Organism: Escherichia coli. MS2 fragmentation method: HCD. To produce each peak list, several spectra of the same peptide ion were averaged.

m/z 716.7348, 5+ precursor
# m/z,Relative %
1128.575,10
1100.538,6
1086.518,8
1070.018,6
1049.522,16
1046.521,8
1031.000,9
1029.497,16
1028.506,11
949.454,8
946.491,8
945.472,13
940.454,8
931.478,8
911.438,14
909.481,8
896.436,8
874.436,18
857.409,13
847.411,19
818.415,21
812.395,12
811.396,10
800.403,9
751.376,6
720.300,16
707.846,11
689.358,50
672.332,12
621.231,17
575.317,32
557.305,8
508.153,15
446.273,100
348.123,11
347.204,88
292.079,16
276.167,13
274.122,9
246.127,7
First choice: SEMC[Carbamidomethyl]LVMEQM[Oxidation]GLVVEAHHHEVATAGQNEVATR, probability 55%; or SEMC[Carbamidomethyl]LVM[Oxidation]EQMGLVVEAHHHEVATAGQNEVATR, probability 35%
Positional isomers that this scan does not fully resolve.
Protein match: Glutamine synthetase (glnA, P0A9C5) | Position in protein: 194-225
Matched peaks, assuming the first: y2 at 276.167 | y3 at 347.204 | y4 at 446.273 | y5 at 575.317 | y6 at 689.358 | y8 at 874.436 | y9 at 945.472 | y10 at 1046.521 | y19++ at 1028.506 | b3 at 348.123 | b4 at 508.153 | b5 at 621.231 | b6 at 720.300 | y5-H2O at 557.305 | y6-NH3 at 672.332 | y8-NH3 at 857.409 | y10-NH3 at 1029.497 | y11-NH3 at 1100.538 | int. C[Carbamidomethyl]L-CO at 246.127 | int. C[Carbamidomethyl]L at 274.122 | int. MC[Carbamidomethyl] at 292.079 | y9 isotope at 946.491